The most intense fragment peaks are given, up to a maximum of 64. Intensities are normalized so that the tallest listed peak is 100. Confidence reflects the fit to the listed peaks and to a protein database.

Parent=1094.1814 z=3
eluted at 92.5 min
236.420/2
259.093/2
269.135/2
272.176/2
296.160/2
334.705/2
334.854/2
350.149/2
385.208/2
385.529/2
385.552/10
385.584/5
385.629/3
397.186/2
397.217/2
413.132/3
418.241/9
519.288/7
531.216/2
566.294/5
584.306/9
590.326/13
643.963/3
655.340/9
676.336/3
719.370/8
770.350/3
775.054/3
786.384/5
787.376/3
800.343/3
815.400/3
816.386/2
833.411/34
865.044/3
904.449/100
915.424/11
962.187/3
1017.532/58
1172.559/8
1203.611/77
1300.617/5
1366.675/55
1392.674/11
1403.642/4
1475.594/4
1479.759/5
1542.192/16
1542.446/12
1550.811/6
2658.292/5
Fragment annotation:
418.241 y4
519.288 y5
590.326 y6
719.370 y7
833.411 y8
904.449 y9
1017.532 y10
1203.611 y11
1366.675 y12
1479.759 y13
385.208 b4
584.306 b6
655.340 b7
786.384 b8
915.424 b9
1172.559 b12
1300.617 b13
815.400 y8-H2O
816.386 y8-NH3
296.160 b3-H2O
566.294 b6-H2O
350.149 internal-YW
Plausible peptides: {"EALAQAAMESGIQADDEALYWIANEATGSVR": "very likely, 90%"}
Elemental formula: C140H218N38O51S
Intensity explained: 78%
Cleavages seen: 17 of 30
Measured neutral mass: 3279.522 Da

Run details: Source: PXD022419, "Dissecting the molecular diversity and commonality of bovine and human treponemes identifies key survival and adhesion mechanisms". Sample details: organism: Treponema phagedenis; material: cell pellet. Proteolysis was carried out with trypsin. Spectrometer: Q Exactive.